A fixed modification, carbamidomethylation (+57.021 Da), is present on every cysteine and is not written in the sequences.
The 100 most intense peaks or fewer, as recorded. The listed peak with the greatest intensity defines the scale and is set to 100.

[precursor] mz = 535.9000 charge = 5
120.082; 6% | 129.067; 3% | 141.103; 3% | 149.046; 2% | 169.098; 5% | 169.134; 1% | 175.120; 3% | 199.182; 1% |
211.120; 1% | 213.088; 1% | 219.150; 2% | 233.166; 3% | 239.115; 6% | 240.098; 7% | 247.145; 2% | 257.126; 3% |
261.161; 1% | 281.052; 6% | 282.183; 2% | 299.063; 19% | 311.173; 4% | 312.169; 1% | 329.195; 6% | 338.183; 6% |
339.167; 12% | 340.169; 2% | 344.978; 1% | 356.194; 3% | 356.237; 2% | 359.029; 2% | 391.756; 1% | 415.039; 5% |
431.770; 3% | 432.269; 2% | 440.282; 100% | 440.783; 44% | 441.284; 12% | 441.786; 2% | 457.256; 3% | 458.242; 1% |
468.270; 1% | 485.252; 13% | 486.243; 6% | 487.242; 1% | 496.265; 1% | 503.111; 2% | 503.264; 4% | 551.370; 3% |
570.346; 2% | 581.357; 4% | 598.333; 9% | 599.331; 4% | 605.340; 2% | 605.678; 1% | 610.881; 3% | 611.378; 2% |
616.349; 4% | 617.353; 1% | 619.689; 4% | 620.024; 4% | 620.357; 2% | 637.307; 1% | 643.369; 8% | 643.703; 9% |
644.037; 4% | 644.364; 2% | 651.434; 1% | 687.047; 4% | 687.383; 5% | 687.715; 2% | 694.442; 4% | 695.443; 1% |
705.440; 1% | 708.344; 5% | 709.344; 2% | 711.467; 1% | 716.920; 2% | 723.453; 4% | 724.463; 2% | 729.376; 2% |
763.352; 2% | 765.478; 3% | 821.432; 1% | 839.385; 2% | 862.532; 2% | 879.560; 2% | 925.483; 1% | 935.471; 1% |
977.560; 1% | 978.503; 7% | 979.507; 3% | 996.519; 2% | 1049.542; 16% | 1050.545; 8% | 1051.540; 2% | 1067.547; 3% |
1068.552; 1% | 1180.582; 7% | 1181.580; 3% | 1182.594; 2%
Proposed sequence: (pyro)-QQVFIMAATNRPDIIDPAILRPGR [90%]
Error: +9.7 ppm
Source protein: Nuclear valosin-containing protein-like (NVL, O15381)
Position in protein: 716-739
Protein's organism: Homo sapiens
Measured neutral mass: 2674.464 Da
Peaks accounted for: immonium F at 120.082, int PA-CO at 141.103, int PA at 169.098, y(1) at 175.120, int PD at 213.088, int VF-CO at 219.150, int FI-CO at 233.166, b(2) at 240.098, int VF at 247.145, int FI at 261.161, int PAI at 282.183, a(3) at 311.173, y(3)-NH3 at 312.169, y(3) at 329.195, b(3) at 339.167, b(3) iso1 at 340.169, y(6)++ at 356.237, y(7)++ at 391.756, y(8)-NH3++ at 431.770, y(8)-NH3++ iso1 at 432.269, y(8)++ at 440.282, y(8)++ iso1 at 440.783, y(8)++ iso2 at 441.284, y(8)++ iso3 at 441.786, a(4) at 458.242, y(4)-NH3 at 468.270, b(4) at 486.243, b(4) iso1 at 487.242, int PAILR at 551.370, y(5)-NH3 at 581.357, y(11)++ at 610.881, y(11)++ iso1 at 611.378, y(6)-NH3 at 694.442, y(6)-NH3 iso1 at 695.443, y(6) at 711.467, y(13)++ at 716.920, y(7)-NH3 at 765.478, y(8)-NH3 at 862.532, y(8) at 879.560, y(9)-NH3 at 977.560

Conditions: Species sampled: Homo sapiens. The enzyme used for digestion was trypsin. For these spectra the fragmentation method was HCD.